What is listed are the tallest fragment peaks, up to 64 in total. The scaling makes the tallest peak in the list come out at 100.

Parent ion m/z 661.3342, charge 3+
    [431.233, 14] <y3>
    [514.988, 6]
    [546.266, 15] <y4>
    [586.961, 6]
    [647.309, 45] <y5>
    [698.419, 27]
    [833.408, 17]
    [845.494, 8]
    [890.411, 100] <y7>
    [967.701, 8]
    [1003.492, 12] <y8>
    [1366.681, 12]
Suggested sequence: LAGIGGFSEFLGWTDQQR (confidence 90%)
PTMs: none; Formula: C90H132N24O27; Intensity explained: 69%; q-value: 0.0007

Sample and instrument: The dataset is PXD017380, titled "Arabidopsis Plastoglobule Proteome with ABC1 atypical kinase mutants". The specimen is from Arabidopsis thaliana. enzyme=trypsin. Measurements were performed with Q Exactive as the instrument.